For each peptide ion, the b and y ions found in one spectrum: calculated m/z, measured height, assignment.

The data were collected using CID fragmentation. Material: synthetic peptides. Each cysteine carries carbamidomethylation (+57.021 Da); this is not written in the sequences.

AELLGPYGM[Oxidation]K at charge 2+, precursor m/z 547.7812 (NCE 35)
m/z: 201.087, i: 170, assignment: b2; m/z: 294.148, i: 10, assignment: y2; m/z: 314.171, i: 430, assignment: b3; m/z: 351.170, i: 40, assignment: y3; m/z: 391.199, i: 30, assignment: y7^2; m/z: 427.255, i: 240, assignment: b4;
m/z: 447.741, i: 420, assignment: y8^2; m/z: 484.277, i: 90, assignment: b5; m/z: 512.263, i: 40, assignment: y9^2; m/z: 611.286, i: 210, assignment: y5; m/z: 668.307, i: 1000, assignment: y6; m/z: 744.393, i: 30, assignment: b7;
m/z: 781.391, i: 310, assignment: y7; m/z: 894.475, i: 160, assignment: y8; m/z: 948.450, i: 20, assignment: b9

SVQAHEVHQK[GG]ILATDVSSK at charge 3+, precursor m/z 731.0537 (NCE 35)
m/z: 234.145, i: 50, assignment: y2; m/z: 262.135, i: 40, assignment: b5^2; m/z: 268.140, i: 30, assignment: y5^2; m/z: 315.166, i: 160, assignment: b3; m/z: 321.177, i: 130, assignment: y3; m/z: 326.656, i: 90, assignment: b6^2;
m/z: 354.182, i: 70, assignment: y7^2; m/z: 376.190, i: 40, assignment: b7^2; m/z: 386.203, i: 290, assignment: b4; m/z: 410.724, i: 100, assignment: y8^2; m/z: 420.245, i: 590, assignment: y4; m/z: 444.720, i: 90, assignment: b8^2;
m/z: 467.266, i: 140, assignment: y9^2; m/z: 508.749, i: 200, assignment: b9^2; m/z: 523.262, i: 240, assignment: b5; m/z: 535.272, i: 220, assignment: y5; m/z: 588.335, i: 180, assignment: y10^2; m/z: 629.818, i: 690, assignment: b10^2;
m/z: 636.320, i: 320, assignment: y6; m/z: 652.305, i: 600, assignment: b6; m/z: 686.360, i: 940, assignment: b11^2; m/z: 707.357, i: 790, assignment: y7; m/z: 720.894, i: 920, assignment: y12^2; m/z: 742.902, i: 430, assignment: b12^2;
m/z: 751.373, i: 260, assignment: b7; m/z: 770.428, i: 510, assignment: y13^2; m/z: 778.421, i: 340, assignment: b13^2; m/z: 820.441, i: 1000, assignment: y8; m/z: 828.944, i: 170, assignment: b14^2; m/z: 834.949, i: 400, assignment: y14^2;
m/z: 886.458, i: 400, assignment: b15^2; m/z: 888.432, i: 630, assignment: b8; m/z: 903.479, i: 510, assignment: y15^2; m/z: 933.525, i: 540, assignment: y9; m/z: 935.992, i: 270, assignment: b16^2; m/z: 938.997, i: 410, assignment: y16^2;
m/z: 979.508, i: 180, assignment: b17^2; m/z: 1003.027, i: 260, assignment: y17^2; m/z: 1016.491, i: 160, assignment: b9; m/z: 1023.024, i: 140, assignment: b18^2; m/z: 1052.561, i: 70, assignment: y18^2; m/z: 1175.663, i: 130, assignment: y10;
m/z: 1258.629, i: 40, assignment: b10; m/z: 1303.722, i: 30, assignment: y11; m/z: 1371.713, i: 10, assignment: b11; m/z: 1440.781, i: 10, assignment: y12

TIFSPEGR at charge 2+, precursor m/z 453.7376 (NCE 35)
m/z: 175.119, i: 40, assignment: y1; m/z: 215.139, i: 390, assignment: b2; m/z: 229.622, i: 40, assignment: y4^2; m/z: 232.140, i: 70, assignment: y2; m/z: 346.672, i: 100, assignment: y6^2; m/z: 361.183, i: 430, assignment: y3;
m/z: 362.207, i: 30, assignment: b3; m/z: 403.214, i: 10, assignment: y7^2; m/z: 458.236, i: 80, assignment: y4; m/z: 545.268, i: 270, assignment: y5; m/z: 546.292, i: 70, assignment: b5; m/z: 675.335, i: 20, assignment: b6;
m/z: 692.336, i: 1000, assignment: y6

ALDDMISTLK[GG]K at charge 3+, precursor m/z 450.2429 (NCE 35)
m/z: 147.113, i: 10, assignment: y1; m/z: 185.128, i: 200, assignment: b2; m/z: 251.671, i: 10, assignment: y3^2; m/z: 300.155, i: 20, assignment: b3; m/z: 302.195, i: 40, assignment: y4^2; m/z: 345.711, i: 160, assignment: y5^2;
m/z: 389.251, i: 110, assignment: y2; m/z: 402.253, i: 30, assignment: y6^2; m/z: 415.182, i: 60, assignment: b4; m/z: 467.773, i: 40, assignment: y7^2; m/z: 502.335, i: 90, assignment: y3; m/z: 525.287, i: 70, assignment: y8^2;
m/z: 546.223, i: 130, assignment: b5; m/z: 582.800, i: 1000, assignment: y9^2; m/z: 601.808, i: 10, assignment: b10^2; m/z: 603.382, i: 80, assignment: y4; m/z: 639.342, i: 80, assignment: y10^2; m/z: 659.307, i: 70, assignment: b6;
m/z: 690.414, i: 220, assignment: y5; m/z: 803.499, i: 20, assignment: y6; m/z: 847.387, i: 10, assignment: b8

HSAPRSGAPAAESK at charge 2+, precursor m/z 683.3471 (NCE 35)
m/z: 225.098, i: 140, assignment: b2; m/z: 234.145, i: 290, assignment: y2; m/z: 296.135, i: 60, assignment: b3; m/z: 434.225, i: 90, assignment: y4; m/z: 466.738, i: 140, assignment: b10^2; m/z: 502.257, i: 160, assignment: b11^2;
m/z: 535.783, i: 90, assignment: y11^2; m/z: 549.289, i: 50, assignment: b5; m/z: 566.778, i: 1000, assignment: b12^2; m/z: 571.302, i: 40, assignment: y12^2; m/z: 602.314, i: 400, assignment: y6; m/z: 610.294, i: 880, assignment: b13^2;
m/z: 614.818, i: 490, assignment: y13^2; m/z: 636.321, i: 40, assignment: b6; m/z: 730.373, i: 60, assignment: y8; m/z: 764.380, i: 430, assignment: b8; m/z: 932.470, i: 170, assignment: b10; m/z: 973.506, i: 40, assignment: y10;
m/z: 1003.507, i: 160, assignment: b11; m/z: 1070.559, i: 430, assignment: y11; m/z: 1132.549, i: 820, assignment: b12; m/z: 1141.596, i: 210, assignment: y12; m/z: 1228.628, i: 150, assignment: y13

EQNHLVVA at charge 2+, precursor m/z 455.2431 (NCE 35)
m/z: 189.123, i: 340, assignment: y2; m/z: 258.108, i: 10, assignment: b2; m/z: 288.192, i: 20, assignment: y3; m/z: 361.185, i: 70, assignment: b6^2; m/z: 401.276, i: 250, assignment: y4; m/z: 410.719, i: 1000, assignment: b7^2;
m/z: 509.210, i: 20, assignment: b4; m/z: 622.294, i: 30, assignment: b5; m/z: 652.378, i: 20, assignment: y6; m/z: 721.363, i: 540, assignment: b6; m/z: 820.431, i: 70, assignment: b7

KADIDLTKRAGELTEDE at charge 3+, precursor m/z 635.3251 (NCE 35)
m/z: 263.087, i: 157, assignment: y2; m/z: 315.166, i: 22, assignment: b3; m/z: 392.130, i: 22, assignment: y3; m/z: 428.250, i: 22, assignment: b4; m/z: 493.178, i: 67, assignment: y4; m/z: 521.306, i: 45, assignment: b9^2;
m/z: 543.277, i: 202, assignment: b5; m/z: 556.825, i: 56, assignment: b10^2; m/z: 574.283, i: 45, assignment: y10^2; m/z: 585.336, i: 79, assignment: b11^2; m/z: 606.262, i: 90, assignment: y5; m/z: 624.807, i: 45, assignment: y11^2;
m/z: 649.857, i: 79, assignment: b12^2; m/z: 656.361, i: 34, assignment: b6; m/z: 681.349, i: 382, assignment: y12^2; m/z: 706.399, i: 180, assignment: b13^2; m/z: 735.304, i: 67, assignment: y6; m/z: 738.862, i: 101, assignment: y13^2;
m/z: 756.923, i: 337, assignment: b14^2; m/z: 757.409, i: 315, assignment: b7; m/z: 792.326, i: 56, assignment: y7; m/z: 795.404, i: 101, assignment: y14^2; m/z: 821.444, i: 1000, assignment: b15^2; m/z: 852.918, i: 292, assignment: y15^2;
m/z: 863.363, i: 22, assignment: y8; m/z: 878.957, i: 910, assignment: b16^2; m/z: 885.504, i: 22, assignment: b8; m/z: 888.437, i: 854, assignment: y16^2; m/z: 1019.464, i: 22, assignment: y9

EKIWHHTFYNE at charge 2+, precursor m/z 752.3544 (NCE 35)
m/z: 258.145, i: 14, assignment: b2; m/z: 262.103, i: 87, assignment: y2; m/z: 371.229, i: 130, assignment: b3; m/z: 425.167, i: 174, assignment: y3; m/z: 540.275, i: 87, assignment: b8^2; m/z: 557.308, i: 87, assignment: b4;
m/z: 567.244, i: 14, assignment: y8^2; m/z: 572.235, i: 87, assignment: y4; m/z: 621.806, i: 174, assignment: b9^2; m/z: 623.786, i: 58, assignment: y9^2; m/z: 673.283, i: 130, assignment: y5; m/z: 678.828, i: 1000, assignment: b10^2;
m/z: 687.833, i: 145, assignment: y10^2; m/z: 694.367, i: 362, assignment: b5; m/z: 810.342, i: 348, assignment: y6; m/z: 831.426, i: 174, assignment: b6; m/z: 932.474, i: 188, assignment: b7; m/z: 947.401, i: 304, assignment: y7;
m/z: 1079.542, i: 275, assignment: b8; m/z: 1133.480, i: 333, assignment: y8; m/z: 1242.605, i: 188, assignment: b9; m/z: 1246.564, i: 188, assignment: y9

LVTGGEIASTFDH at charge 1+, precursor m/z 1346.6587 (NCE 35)
m/z: 418.172, i: 90, assignment: y3; m/z: 428.250, i: 30, assignment: b5; m/z: 519.220, i: 220, assignment: y4; m/z: 557.293, i: 140, assignment: b6; m/z: 606.252, i: 680, assignment: y5; m/z: 670.377, i: 190, assignment: b7;
m/z: 677.289, i: 940, assignment: y6; m/z: 741.414, i: 380, assignment: b8; m/z: 790.373, i: 510, assignment: y7; m/z: 828.446, i: 240, assignment: b9; m/z: 919.416, i: 110, assignment: y8; m/z: 929.494, i: 170, assignment: b10;
m/z: 976.437, i: 130, assignment: y9; m/z: 1033.458, i: 550, assignment: y10; m/z: 1076.562, i: 100, assignment: b11; m/z: 1134.506, i: 1000, assignment: y11; m/z: 1191.589, i: 580, assignment: b12; m/z: 1233.575, i: 90, assignment: y12

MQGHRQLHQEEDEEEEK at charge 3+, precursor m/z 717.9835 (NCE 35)
m/z: 260.106, i: 53, assignment: b2; m/z: 276.155, i: 158, assignment: y2; m/z: 405.198, i: 105, assignment: y3; m/z: 426.219, i: 105, assignment: b7^2; m/z: 494.748, i: 421, assignment: b8^2; m/z: 534.241, i: 53, assignment: y4;
m/z: 558.778, i: 316, assignment: b9^2; m/z: 582.731, i: 105, assignment: y9^2; m/z: 610.288, i: 263, assignment: b5; m/z: 623.299, i: 368, assignment: b10^2; m/z: 651.260, i: 421, assignment: y10^2; m/z: 663.283, i: 421, assignment: y5;
m/z: 687.820, i: 1000, assignment: b11^2; m/z: 738.346, i: 105, assignment: b6; m/z: 745.334, i: 474, assignment: b12^2; m/z: 771.831, i: 158, assignment: y12^2; m/z: 778.310, i: 105, assignment: y6; m/z: 809.855, i: 368, assignment: b13^2;
m/z: 849.882, i: 158, assignment: y13^2; m/z: 851.430, i: 368, assignment: b7; m/z: 874.376, i: 421, assignment: b14^2; m/z: 907.353, i: 105, assignment: y7; m/z: 918.411, i: 158, assignment: y14^2; m/z: 938.898, i: 895, assignment: b15^2;
m/z: 946.922, i: 631, assignment: y15^2; m/z: 988.489, i: 211, assignment: b8; m/z: 1003.419, i: 737, assignment: b16^2; m/z: 1036.395, i: 263, assignment: y8; m/z: 1164.454, i: 158, assignment: y9

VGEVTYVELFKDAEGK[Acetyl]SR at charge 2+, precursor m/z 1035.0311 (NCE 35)
m/z: 385.208, i: 30, assignment: b4; m/z: 432.257, i: 30, assignment: y3; m/z: 486.256, i: 30, assignment: b5; m/z: 489.278, i: 400, assignment: y4; m/z: 540.278, i: 20, assignment: y9^2; m/z: 596.820, i: 10, assignment: y10^2;
m/z: 618.321, i: 130, assignment: y5; m/z: 633.342, i: 20, assignment: b11^2; m/z: 649.319, i: 110, assignment: b6; m/z: 661.341, i: 40, assignment: y11^2; m/z: 689.358, i: 850, assignment: y6; m/z: 710.875, i: 40, assignment: y12^2;
m/z: 726.374, i: 10, assignment: b13^2; m/z: 748.388, i: 70, assignment: b7; m/z: 792.407, i: 190, assignment: y13^2; m/z: 804.385, i: 860, assignment: y7; m/z: 842.931, i: 370, assignment: y14^2; m/z: 877.430, i: 100, assignment: b8;
m/z: 892.465, i: 360, assignment: y15^2; m/z: 904.459, i: 20, assignment: b16^2; m/z: 932.480, i: 810, assignment: y8; m/z: 947.975, i: 50, assignment: b17^2; m/z: 956.986, i: 50, assignment: y16^2; m/z: 985.497, i: 110, assignment: y17^2;
m/z: 990.514, i: 150, assignment: b9; m/z: 1079.548, i: 990, assignment: y9; m/z: 1137.583, i: 110, assignment: b10; m/z: 1192.632, i: 660, assignment: y10; m/z: 1265.678, i: 30, assignment: b11; m/z: 1321.675, i: 1000, assignment: y11;
m/z: 1380.705, i: 370, assignment: b12; m/z: 1420.743, i: 590, assignment: y12; m/z: 1451.742, i: 80, assignment: b13; m/z: 1580.784, i: 150, assignment: b14; m/z: 1583.806, i: 220, assignment: y13; m/z: 1637.806, i: 10, assignment: b15;
m/z: 1684.854, i: 150, assignment: y14; m/z: 1807.911, i: 30, assignment: b16; m/z: 1894.943, i: 20, assignment: b17

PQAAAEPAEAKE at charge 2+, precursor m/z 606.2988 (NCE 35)
m/z: 226.119, i: 340, assignment: b2; m/z: 276.155, i: 90, assignment: y2; m/z: 297.156, i: 200, assignment: b3; m/z: 322.666, i: 10, assignment: y6^2; m/z: 347.193, i: 210, assignment: y3; m/z: 368.193, i: 170, assignment: b4;
m/z: 422.706, i: 70, assignment: y8^2; m/z: 439.230, i: 150, assignment: b5; m/z: 458.225, i: 50, assignment: y9^2; m/z: 476.235, i: 60, assignment: y4; m/z: 493.743, i: 20, assignment: y10^2; m/z: 532.772, i: 100, assignment: b11^2;
m/z: 547.272, i: 40, assignment: y5; m/z: 557.772, i: 120, assignment: y11^2; m/z: 568.273, i: 770, assignment: b6; m/z: 644.325, i: 750, assignment: y6; m/z: 665.325, i: 20, assignment: b7; m/z: 736.362, i: 70, assignment: b8;
m/z: 773.368, i: 290, assignment: y7; m/z: 844.405, i: 450, assignment: y8; m/z: 865.405, i: 400, assignment: b9; m/z: 915.442, i: 440, assignment: y9; m/z: 936.442, i: 440, assignment: b10; m/z: 986.479, i: 1000, assignment: y10;
m/z: 1064.537, i: 30, assignment: b11; m/z: 1114.537, i: 50, assignment: y11

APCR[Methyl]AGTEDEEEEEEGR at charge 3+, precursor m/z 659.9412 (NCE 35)
m/z: 232.140, i: 230, assignment: y2; m/z: 250.126, i: 10, assignment: b4^2; m/z: 285.644, i: 10, assignment: b5^2; m/z: 310.138, i: 20, assignment: y5^2; m/z: 329.128, i: 60, assignment: b3; m/z: 361.183, i: 310, assignment: y3;
m/z: 364.679, i: 40, assignment: b7^2; m/z: 374.659, i: 70, assignment: y6^2; m/z: 429.200, i: 190, assignment: b8^2; m/z: 439.180, i: 20, assignment: y7^2; m/z: 486.714, i: 740, assignment: b9^2; m/z: 490.226, i: 560, assignment: y4;
m/z: 499.245, i: 170, assignment: b4; m/z: 503.702, i: 30, assignment: y8^2; m/z: 551.235, i: 640, assignment: b10^2; m/z: 561.215, i: 90, assignment: y9^2; m/z: 570.282, i: 130, assignment: b5; m/z: 615.756, i: 890, assignment: b11^2;
m/z: 619.268, i: 790, assignment: y5; m/z: 625.736, i: 90, assignment: y10^2; m/z: 627.303, i: 450, assignment: b6; m/z: 676.260, i: 20, assignment: y11^2; m/z: 680.278, i: 540, assignment: b12^2; m/z: 704.771, i: 50, assignment: y12^2;
m/z: 728.351, i: 110, assignment: b7; m/z: 740.290, i: 60, assignment: y13^2; m/z: 744.799, i: 500, assignment: b13^2; m/z: 748.311, i: 1000, assignment: y6; m/z: 809.320, i: 300, assignment: b14^2; m/z: 825.348, i: 70, assignment: y14^2;
m/z: 857.393, i: 240, assignment: b8; m/z: 873.842, i: 430, assignment: b15^2; m/z: 877.353, i: 550, assignment: y7; m/z: 902.352, i: 80, assignment: b16^2; m/z: 905.363, i: 290, assignment: y15^2; m/z: 953.890, i: 50, assignment: y16^2;
m/z: 972.420, i: 190, assignment: b9; m/z: 1006.396, i: 240, assignment: y8; m/z: 1101.463, i: 160, assignment: b10; m/z: 1121.423, i: 180, assignment: y9; m/z: 1230.505, i: 70, assignment: b11; m/z: 1250.465, i: 40, assignment: y10;
m/z: 1359.548, i: 10, assignment: b12